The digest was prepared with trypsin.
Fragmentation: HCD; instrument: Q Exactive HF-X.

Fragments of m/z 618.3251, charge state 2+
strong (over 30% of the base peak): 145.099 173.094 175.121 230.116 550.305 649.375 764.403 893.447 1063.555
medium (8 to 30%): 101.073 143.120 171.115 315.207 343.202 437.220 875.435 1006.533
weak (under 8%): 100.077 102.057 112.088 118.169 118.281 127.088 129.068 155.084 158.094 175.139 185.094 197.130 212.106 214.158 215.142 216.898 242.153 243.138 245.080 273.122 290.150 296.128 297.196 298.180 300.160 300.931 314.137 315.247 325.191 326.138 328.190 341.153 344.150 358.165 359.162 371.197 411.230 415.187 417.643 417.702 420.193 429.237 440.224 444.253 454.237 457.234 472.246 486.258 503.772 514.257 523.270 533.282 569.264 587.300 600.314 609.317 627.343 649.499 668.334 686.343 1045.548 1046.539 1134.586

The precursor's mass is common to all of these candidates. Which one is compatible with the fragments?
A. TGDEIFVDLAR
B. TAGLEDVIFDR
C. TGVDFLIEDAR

B, i.e. TAGLEDVIFDR. Match counts for b and y ions: 2 for A, 17 for B and 3 for C.

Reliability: 99%
Fragment assignments: 101.073 is internal AG-CO; 102.057 is Imm-E; 112.088 is Imm-R-NH3; 129.068 is internal AG; 143.120 is internal GL-CO; 145.099 is a_2; 155.084 is b_2-H2O; 158.094 is y_1-NH3; 171.115 is internal GL; 173.094 is b_2; 175.121 is y_1; 212.106 is b_3-H2O; 215.142 is internal LE-CO; 230.116 is b_3; 242.153 is internal AGL; 243.138 is internal LE; 245.080 is internal ED; 273.122 is y_2-NH3; 290.150 is y_2; 300.160 is internal GLE; 315.207 is a_4; 325.191 is y_5++; 326.138 is internal EDV-H2O; 328.190 is internal DVI; 343.202 is b_4; 344.150 is internal EDV; 358.165 is internal LED; 371.197 is internal AGLE; 415.187 is internal GLED; 420.193 is y_3-NH3; 437.220 is y_3; 444.253 is a_5; 454.237 is b_5-H2O; 457.234 is internal LEDV; 472.246 is b_5; 503.772 is y_8++; 533.282 is y_4-NH3; 550.305 is y_4; 569.264 is b_6-H2O; 609.317 is p-H2O++; 649.375 is y_5; 668.334 is b_7-H2O; 686.343 is b_7; 764.403 is y_6; 875.435 is y_7-H2O; 893.447 is y_7; 1006.533 is y_8; 1045.548 is y_9-H2O; 1063.555 is y_9; 1134.586 is y_10